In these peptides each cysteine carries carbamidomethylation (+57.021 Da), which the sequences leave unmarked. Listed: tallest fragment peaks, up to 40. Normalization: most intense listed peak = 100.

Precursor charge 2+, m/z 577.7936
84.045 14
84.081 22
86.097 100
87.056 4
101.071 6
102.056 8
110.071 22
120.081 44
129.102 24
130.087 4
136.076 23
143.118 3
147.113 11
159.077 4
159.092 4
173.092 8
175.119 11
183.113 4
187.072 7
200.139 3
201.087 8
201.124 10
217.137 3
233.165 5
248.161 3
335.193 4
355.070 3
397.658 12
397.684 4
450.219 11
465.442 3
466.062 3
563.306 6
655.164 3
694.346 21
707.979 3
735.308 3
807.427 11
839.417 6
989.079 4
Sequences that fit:
* EAFLMIDSTK | 99%
Mods: none
Elemental formula: C51H83N11O17S
Error: +3.2 ppm
Share of listed intensity explained: 66%
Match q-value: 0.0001
Taxon: Schistosoma mansoni
Neutral mass: 1153.573 Da
Order taken from the database: E1-A2
Peaks accounted for: 84.045 = imm(E-H2O); 84.081 = imm(K-NH3); 86.097 = imm(L/I); 102.056 = a1; 120.081 = imm(F); 129.102 = y1-H2O; 130.087 = y1-NH3; 147.113 = y1; 173.092 = a2; 201.087 = b2; 248.161 = y2; 335.193 = y3; 450.219 = y4; 563.306 = y5; 694.346 = y6; 807.427 = y7

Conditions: Species sampled: Schistosoma mansoni. Conditions of this sample: material: esophageal fragment; time: adult, 45 days after mouse infection. Protease for the digest: trypsin.